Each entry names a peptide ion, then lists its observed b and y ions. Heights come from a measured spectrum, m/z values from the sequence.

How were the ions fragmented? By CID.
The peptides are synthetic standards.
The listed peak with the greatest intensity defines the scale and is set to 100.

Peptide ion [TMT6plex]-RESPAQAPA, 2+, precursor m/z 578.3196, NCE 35
187.108[17] [y2], 258.145[6] [y3], 385.722[2] [b5++], 386.203[5] [y4], 449.751[44] [b6++], 485.269[100] [b7++],
515.314[10] [b2], 533.796[17] [b8++], 554.293[6] [y6], 602.346[5] [b3], 641.325[5] [y7], 770.368[5] [y8],
898.494[18] [b6], 969.531[48] [b7]

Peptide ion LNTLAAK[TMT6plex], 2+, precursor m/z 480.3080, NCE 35
228.134[13] [b2], 329.182[20] [b3], 366.744[49] [y5++], 376.276[73] [y1], 423.766[2] [y6++], 442.266[41] [b4],
447.313[100] [y2], 513.303[38] [b5], 518.350[99] [y3], 584.340[29] [b6], 631.434[22] [y4], 732.482[25] [y5]

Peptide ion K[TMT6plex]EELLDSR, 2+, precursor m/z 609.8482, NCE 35
175.119[4] [y1], 245.635[4] [y4++], 262.151[65] [y2], 377.178[2] [y3], 421.763[1] [b5++], 479.276[2] [b6++],
487.308[11] [b2], 490.262[4] [y4], 522.792[2] [b7++], 603.346[11] [y5], 616.350[5] [b3], 729.434[8] [b4],
732.389[5] [y6], 842.518[8] [b5], 861.431[1] [y7], 957.545[100] [b6], 1044.578[5] [b7]

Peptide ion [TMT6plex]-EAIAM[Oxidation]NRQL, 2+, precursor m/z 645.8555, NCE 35
430.250[2] [b2], 516.279[3] [b7++], 580.308[3] [b8++], 614.371[100] [b4], 861.461[1] [y7]

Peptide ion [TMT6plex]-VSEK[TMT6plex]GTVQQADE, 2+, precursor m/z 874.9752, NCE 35
329.239[2] [b1], 416.271[2] [b2], 530.824[4] [b6++], 545.313[5] [b3], 580.358[7] [b7++], 644.387[20] [b8++],
708.417[40] [b9++], 743.935[26] [b10++], 801.449[100] [b11++], 902.571[3] [b4], 959.593[2] [b5], 1060.640[4] [b6],
1159.709[7] [b7], 1204.637[4] [y9], 1287.767[4] [b8], 1420.712[2] [y11]

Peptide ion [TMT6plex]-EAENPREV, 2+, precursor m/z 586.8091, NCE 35
247.129[2] [y2], 250.645[2] [y4++], 359.213[26] [b1], 407.706[2] [y7++], 430.250[16] [b2], 463.748[81] [b6++],
500.283[30] [y4], 528.270[67] [b7++], 559.292[86] [b3], 614.326[53] [y5], 673.335[100] [b4], 743.368[9] [y6],
770.388[5] [b5], 814.405[35] [y7], 926.489[5] [b6]

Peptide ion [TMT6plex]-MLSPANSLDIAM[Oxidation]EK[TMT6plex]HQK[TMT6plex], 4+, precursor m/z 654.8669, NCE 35
321.200[6] [y3++], 333.555[6] [y4+++], 361.211[4] [b1], 376.276[34] [y1], 425.581[6] [y6+++], 449.260[9] [y7+++],
474.295[15] [b2], 486.955[34] [y8+++], 499.829[21] [y4++], 504.334[28] [y2], 525.297[13] [y9+++], 561.327[53] [b3],
562.992[15] [y10+++], 564.351[32] [y5++], 592.003[13] [y11+++], 630.017[32] [y12+++], 637.868[43] [y6++], 641.393[87] [y3],
673.387[57] [y7++], 686.047[11] [y14+++], 705.044[26] [b15+++], 715.058[13] [y15+++], 729.417[55] [b5], 747.731[21] [b16+++],
752.752[6] [y16+++], 787.442[100] [y9++], 843.460[34] [b6], 887.500[21] [y11++], 930.492[15] [b7], 944.522[11] [y12++],
980.040[4] [y13++], 988.534[9] [b14++], 1028.567[4] [y14++], 1043.576[4] [b8], 1158.603[17] [b9], 1271.687[2] [b10]